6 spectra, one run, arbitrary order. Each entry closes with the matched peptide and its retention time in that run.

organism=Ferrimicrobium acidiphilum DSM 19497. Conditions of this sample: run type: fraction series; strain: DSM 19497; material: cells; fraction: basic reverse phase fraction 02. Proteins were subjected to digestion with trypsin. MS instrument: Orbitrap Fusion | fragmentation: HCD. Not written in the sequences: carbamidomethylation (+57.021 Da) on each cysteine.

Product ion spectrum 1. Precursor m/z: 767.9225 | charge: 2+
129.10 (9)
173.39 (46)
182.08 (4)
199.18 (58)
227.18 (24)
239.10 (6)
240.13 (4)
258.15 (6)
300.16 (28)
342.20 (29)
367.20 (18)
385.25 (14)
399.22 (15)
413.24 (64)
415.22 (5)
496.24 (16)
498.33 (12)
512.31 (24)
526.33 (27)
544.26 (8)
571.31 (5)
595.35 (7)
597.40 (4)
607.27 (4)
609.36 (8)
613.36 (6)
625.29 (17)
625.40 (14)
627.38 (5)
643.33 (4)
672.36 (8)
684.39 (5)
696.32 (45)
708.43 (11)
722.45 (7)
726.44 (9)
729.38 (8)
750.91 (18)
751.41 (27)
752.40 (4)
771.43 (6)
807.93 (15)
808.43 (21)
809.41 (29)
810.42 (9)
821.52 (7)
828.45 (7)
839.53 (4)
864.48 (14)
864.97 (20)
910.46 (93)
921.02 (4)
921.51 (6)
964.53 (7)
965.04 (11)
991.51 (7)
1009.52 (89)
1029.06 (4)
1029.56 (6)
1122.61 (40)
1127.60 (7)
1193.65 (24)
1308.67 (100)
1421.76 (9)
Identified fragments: y1 = 182.08, y2 = 239.10, y3 = 367.20, y4 = 496.24, y5 = 625.29, y6 = 696.32, y7 = 809.41, y8 = 910.46, y9 = 1009.52, y10 = 1122.61, y11 = 1193.65, y12 = 1308.67, y13 = 1421.76, b2 = 227.18, b3 = 342.20, b4 = 413.24, b5 = 526.33, b6 = 625.40, b7 = 726.44, b8 = 839.53, y5-H2O = 607.27, y9-H2O = 991.51, b7-H2O = 708.43, b8-H2O = 821.52, a2 = 199.18, a4 = 385.25, a5 = 498.33, a6 = 597.40, internal-EK-H2O = 240.13, internal-EK = 258.15, internal-IDA = 300.16, internal-DALV = 399.22, internal-TLAQ(+0.98) = 415.22
Call: IIDALVTLAQ(+0.98)EKGY
Conf.: 99%
tR = 45.0 min

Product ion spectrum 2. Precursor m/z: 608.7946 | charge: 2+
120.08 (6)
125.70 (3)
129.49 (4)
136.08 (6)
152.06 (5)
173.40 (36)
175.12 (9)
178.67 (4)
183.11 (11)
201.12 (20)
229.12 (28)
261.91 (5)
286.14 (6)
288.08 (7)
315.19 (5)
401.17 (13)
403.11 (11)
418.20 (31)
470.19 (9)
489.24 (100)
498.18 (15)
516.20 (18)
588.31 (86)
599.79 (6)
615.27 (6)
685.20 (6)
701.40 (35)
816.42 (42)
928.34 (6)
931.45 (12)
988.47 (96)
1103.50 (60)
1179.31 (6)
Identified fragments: y1 = 175.12, y4 = 418.20, y5 = 489.24, y6 = 588.31, y7 = 701.40, y8 = 816.42, y9 = 931.45, y10 = 988.47, y11 = 1103.50, b2 = 229.12, b3 = 286.14, b4 = 401.17, b5 = 516.20, b5-H2O = 498.18, a2 = 201.12, p-H2O(2+) = 599.79, internal-DGDD = 403.11
Call: LDGDDLVAGGQ(+0.98)R
Conf.: 95%
tR = 28.6 min

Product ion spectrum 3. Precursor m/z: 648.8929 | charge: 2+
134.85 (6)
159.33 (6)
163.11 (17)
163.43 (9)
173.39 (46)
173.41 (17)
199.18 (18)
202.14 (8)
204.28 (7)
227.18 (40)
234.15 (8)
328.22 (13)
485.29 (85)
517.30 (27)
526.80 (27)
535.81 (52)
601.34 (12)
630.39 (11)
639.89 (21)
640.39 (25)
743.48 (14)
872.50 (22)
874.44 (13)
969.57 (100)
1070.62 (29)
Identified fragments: y2 = 234.15, y5 = 517.30, y6 = 630.39, y7 = 743.48, y8 = 872.50, y9 = 969.57, y9(2+) = 485.29, y10 = 1070.62, y10(2+) = 535.81, b2 = 227.18, b3 = 328.22, y10-H2O(2+) = 526.80, a2 = 199.18, p-H2O(2+) = 639.89, p-H2O(2+) isotope = 640.39
Call: LLTPQ(+0.98)LLPSVSK
Conf.: 99%
tR = 39.6 min

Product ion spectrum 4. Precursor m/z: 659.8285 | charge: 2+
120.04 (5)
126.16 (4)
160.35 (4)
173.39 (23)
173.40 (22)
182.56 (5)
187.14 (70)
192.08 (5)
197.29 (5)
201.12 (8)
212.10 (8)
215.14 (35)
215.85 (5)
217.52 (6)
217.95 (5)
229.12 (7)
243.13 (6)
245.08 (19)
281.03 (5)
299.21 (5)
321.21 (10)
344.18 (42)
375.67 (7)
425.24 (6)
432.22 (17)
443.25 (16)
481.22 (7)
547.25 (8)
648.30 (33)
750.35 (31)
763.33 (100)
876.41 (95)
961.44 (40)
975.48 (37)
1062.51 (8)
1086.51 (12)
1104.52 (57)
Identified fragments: y4 = 432.22, y5 = 547.25, y6 = 648.30, y7 = 763.33, y8 = 876.41, y9 = 975.48, y10 = 1104.52, b2 = 215.14, b3 = 344.18, b4 = 443.25, y10-H2O = 1086.51, b4-H2O = 425.24, a2 = 187.14, internal-EV-CO = 201.12, internal-EV = 229.12, internal-IE = 243.13
Call: TIEVLN(+0.98)TDAEGR
Conf.: 99%
tR = 29.9 min

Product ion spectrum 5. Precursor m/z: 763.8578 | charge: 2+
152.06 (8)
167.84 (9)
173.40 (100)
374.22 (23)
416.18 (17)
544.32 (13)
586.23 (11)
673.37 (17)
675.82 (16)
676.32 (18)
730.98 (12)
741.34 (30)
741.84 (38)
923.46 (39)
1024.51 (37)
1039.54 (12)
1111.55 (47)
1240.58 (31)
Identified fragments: y3 = 374.22, y5 = 544.32, y6 = 673.37, y8 = 923.46, y9 = 1024.51, y10 = 1111.55, y11 = 1240.58, b4 = 416.18, y12-H2O(2+) = 675.82, y12-NH3(2+) = 676.32
Call: ASQESTSYQ(+0.98)AVAQR
Conf.: 99%
tR = 23.7 min

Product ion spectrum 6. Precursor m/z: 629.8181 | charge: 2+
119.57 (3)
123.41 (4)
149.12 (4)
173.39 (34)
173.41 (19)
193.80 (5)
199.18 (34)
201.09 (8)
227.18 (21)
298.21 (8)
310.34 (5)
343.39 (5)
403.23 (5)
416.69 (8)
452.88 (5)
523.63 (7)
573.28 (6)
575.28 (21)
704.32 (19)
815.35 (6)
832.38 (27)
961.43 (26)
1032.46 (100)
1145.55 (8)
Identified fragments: y3 = 403.23, y5 = 575.28, y6 = 704.32, y7 = 832.38, y7(2+) = 416.69, y8 = 961.43, y9 = 1032.46, y10 = 1145.55, y10(2+) = 573.28, b2 = 227.18, b3 = 298.21, y7-NH3 = 815.35, a2 = 199.18, internal-AE = 201.09
Call: LLAEQQ(+0.98)GDLDR
Conf.: 99%
tR = 27.9 min